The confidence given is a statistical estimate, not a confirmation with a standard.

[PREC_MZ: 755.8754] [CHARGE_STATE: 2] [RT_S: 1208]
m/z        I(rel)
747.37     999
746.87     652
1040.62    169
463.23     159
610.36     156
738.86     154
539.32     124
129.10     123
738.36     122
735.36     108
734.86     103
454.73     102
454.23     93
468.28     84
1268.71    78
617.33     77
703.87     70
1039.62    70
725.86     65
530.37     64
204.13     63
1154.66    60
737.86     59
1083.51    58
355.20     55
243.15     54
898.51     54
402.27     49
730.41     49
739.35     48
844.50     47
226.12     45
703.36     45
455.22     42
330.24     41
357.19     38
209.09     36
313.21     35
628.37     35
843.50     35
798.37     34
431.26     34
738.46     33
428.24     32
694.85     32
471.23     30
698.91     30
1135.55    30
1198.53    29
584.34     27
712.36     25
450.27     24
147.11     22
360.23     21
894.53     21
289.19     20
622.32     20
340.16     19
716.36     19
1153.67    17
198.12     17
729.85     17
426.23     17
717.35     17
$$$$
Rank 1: RRDREPDIGFYS
Est. probability: 0.99
Mass error: +2.5 ppm
Cleavages seen: 6 of 11
Source protein: Uncharacterized protein (Amuc_1936, B2UNN3)
Protein positions: 132-143
Protein's organism: Akkermansia muciniphila
Precursor neutral mass: 1509.736 Da
Fragment assignments: 747.37 (parent-NH3²⁺) | 746.87 (parent-H2O²⁺) | 463.23 (b7²⁺) | 454.73 (b7-NH3²⁺) | 454.23 (b7-H2O²⁺) | 1083.51 (y9) | 703.36 (b11²⁺) | 455.22 (int. EPDI) | 313.21 (b2) | 798.37 (y7) | 428.24 (b3) | 694.85 (b11-NH3²⁺) | 1198.53 (y10) | 584.34 (b4)

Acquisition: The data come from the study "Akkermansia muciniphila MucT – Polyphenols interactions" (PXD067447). Sample source (organism): Akkermansia muciniphila ATCC BAA-835. Sample details: strain: MucT (ATCC BAA-835); material: cells; medium: basal medium; treatment: vehicle control; time: 21 h. Proteolytic enzyme: trypsin. Acquisition details: instrument Orbitrap Exploris 480, fragmentation HCD.